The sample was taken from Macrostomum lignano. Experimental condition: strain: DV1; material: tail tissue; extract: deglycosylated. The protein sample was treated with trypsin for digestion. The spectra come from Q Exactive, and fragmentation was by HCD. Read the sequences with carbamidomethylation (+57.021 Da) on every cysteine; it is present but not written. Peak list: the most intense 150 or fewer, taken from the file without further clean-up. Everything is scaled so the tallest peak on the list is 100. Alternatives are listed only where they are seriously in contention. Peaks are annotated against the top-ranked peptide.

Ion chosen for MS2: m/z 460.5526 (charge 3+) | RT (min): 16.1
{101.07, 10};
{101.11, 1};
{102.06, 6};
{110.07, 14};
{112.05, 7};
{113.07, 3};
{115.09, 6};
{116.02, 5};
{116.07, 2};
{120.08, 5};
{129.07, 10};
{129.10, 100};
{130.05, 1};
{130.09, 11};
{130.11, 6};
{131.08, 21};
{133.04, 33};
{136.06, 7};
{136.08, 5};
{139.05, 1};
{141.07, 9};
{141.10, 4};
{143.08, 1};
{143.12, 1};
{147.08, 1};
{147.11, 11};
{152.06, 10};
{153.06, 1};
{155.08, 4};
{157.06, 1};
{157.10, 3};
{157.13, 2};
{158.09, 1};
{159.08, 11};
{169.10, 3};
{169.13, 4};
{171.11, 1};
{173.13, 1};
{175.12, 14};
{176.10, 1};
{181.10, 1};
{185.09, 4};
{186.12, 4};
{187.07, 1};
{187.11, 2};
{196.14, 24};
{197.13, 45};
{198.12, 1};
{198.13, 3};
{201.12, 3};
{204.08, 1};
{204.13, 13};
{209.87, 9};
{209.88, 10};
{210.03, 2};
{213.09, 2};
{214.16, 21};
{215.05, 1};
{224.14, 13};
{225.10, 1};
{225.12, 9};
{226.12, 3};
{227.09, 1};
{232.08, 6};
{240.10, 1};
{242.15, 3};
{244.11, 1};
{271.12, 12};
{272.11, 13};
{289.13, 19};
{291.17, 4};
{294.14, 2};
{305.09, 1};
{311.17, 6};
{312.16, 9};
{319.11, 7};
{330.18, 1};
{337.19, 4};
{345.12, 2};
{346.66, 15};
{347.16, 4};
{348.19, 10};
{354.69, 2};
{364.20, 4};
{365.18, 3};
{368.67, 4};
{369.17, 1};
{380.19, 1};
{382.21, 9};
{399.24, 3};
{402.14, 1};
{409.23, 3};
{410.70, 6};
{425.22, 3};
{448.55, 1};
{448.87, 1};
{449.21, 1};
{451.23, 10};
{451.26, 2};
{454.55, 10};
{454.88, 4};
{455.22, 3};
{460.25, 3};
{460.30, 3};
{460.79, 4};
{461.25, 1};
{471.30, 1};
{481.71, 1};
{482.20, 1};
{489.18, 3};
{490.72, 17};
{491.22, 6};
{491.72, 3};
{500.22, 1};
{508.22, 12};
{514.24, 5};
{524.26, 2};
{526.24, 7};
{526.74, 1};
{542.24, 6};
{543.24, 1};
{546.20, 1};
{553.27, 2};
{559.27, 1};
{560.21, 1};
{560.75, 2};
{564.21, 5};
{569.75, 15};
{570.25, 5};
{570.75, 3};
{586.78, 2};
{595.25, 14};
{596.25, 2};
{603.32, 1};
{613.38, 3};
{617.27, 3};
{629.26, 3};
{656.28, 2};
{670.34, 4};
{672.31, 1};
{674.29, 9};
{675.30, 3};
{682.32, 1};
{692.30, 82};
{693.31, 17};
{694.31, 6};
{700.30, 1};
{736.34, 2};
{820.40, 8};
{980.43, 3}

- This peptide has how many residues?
  13 residues long.

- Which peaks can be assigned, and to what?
  147.11 -> y1 +K; 204.13 -> y2 +G; 291.17 -> y3 +S; 348.19 -> y4 +G; 508.22 -> y5 +C; 595.25 -> y6 +S; 692.30 -> y7 +P; 346.66 -> y7++; 820.40 -> y8 +K; 410.70 -> y8++; 980.43 -> y9 +C; 490.72 -> y9++; 526.24 -> y10++ +A; 569.75 -> y11++ +S; 242.15 -> b2 +QL; 617.27 -> b12++; 129.10 -> y1-H2O; 130.09 -> y1-NH3; 186.12 -> y2-H2O; 187.11 -> y2-NH3; 330.18 -> y4-H2O; 674.29 -> y7-H2O; 481.71 -> y9-H2O++; 482.20 -> y9-NH3++; 560.75 -> y11-H2O++; 224.14 -> b2-H2O; 225.12 -> b2-NH3; 311.17 -> b3-H2O; 312.16 -> b3-NH3; 382.21 -> b4-H2O; 542.24 -> b5-H2O; 670.34 -> b6-H2O; 101.07 -> a1; 214.16 -> a2; 454.55 -> p-H2O+++; 305.09 -> SCG internal; 319.11 -> SAC internal; 345.12 -> PSC internal; 402.14 -> PSCG internal; 489.18 -> PSCGS internal; 546.20 -> PSCGSG internal; 101.11 -> Imm-K; 133.04 -> Imm-C(cam); 130.11 -> y1-H2O iso1; 347.16 -> y7++ iso1; 454.88 -> p-H2O+++ iso1; 455.22 -> p-H2O+++ iso2; 491.22 -> y9++ iso1; 491.72 -> y9++ iso2; 526.74 -> y10++ iso1; 570.25 -> y11++ iso1; 570.75 -> y11++ iso2; 596.25 -> y6 iso1; 675.30 -> y7-H2O iso1; 693.31 -> y7 iso1; 694.31 -> y7 iso2

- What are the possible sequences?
  QLSACKPSCGSGK (confidence 99%)